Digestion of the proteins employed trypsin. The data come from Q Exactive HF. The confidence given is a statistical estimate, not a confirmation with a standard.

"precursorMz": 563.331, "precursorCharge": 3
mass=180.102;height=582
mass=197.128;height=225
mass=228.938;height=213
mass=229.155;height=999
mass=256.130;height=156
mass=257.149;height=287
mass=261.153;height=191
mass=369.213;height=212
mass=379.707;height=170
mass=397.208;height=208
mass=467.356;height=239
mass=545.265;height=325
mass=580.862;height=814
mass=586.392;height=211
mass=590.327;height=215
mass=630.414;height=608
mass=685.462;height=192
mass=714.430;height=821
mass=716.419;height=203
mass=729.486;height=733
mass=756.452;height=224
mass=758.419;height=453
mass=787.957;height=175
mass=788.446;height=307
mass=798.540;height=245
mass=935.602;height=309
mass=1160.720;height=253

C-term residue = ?
Residue: lysine (K).

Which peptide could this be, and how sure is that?
IE(me)DGVPQHLVLVLGGK
Chance of being right: 0.90
Competing matches: none close

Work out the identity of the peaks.
- y3, 261.153
- y6, 586.392
- y7, 685.462
- y8, 798.540
- y9, 935.602
- y11, 1160.720
- y11^2, 580.862
- y14^2, 716.419
- y15^2, 787.957
- b2, 257.149
- a2, 229.155
- VP internal, 197.128

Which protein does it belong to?
Collagen alpha-3(VI) chain (COL6A3, P12111), residues 1536 to 1551.